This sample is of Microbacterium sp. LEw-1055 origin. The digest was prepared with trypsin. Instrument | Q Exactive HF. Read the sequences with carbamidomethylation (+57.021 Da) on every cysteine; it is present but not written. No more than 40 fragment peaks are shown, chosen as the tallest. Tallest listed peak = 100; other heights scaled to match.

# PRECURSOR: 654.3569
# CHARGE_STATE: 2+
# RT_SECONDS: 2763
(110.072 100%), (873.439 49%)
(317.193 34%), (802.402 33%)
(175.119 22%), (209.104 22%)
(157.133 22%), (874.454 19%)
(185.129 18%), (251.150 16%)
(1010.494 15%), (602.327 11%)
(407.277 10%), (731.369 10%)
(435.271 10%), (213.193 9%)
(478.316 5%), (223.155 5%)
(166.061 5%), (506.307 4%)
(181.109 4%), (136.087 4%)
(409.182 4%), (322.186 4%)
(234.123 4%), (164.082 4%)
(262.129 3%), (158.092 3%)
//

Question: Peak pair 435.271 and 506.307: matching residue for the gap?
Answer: The gap amounts to 71.036; the matching residue is alanine (A) at residue mass 71.037.

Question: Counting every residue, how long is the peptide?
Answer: It contains 13 residues.

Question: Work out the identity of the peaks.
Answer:
y1: 175.12
y3: 317.19
y6: 602.33
y7: 731.37
y8: 802.40
y9: 873.44
y10: 1010.49
b2: 185.13
b4: 435.27
b5: 506.31
y1-NH3: 158.09
a2: 157.13
a4: 407.28
a5: 478.32
int HA-CO: 181.11
int HA: 209.10
int LH-CO: 223.16
int LH: 251.15
int LHA: 322.19
int HAAE: 409.18
H immonium: 110.07

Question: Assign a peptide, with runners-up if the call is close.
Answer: ALLHAAEVADAAR (99%)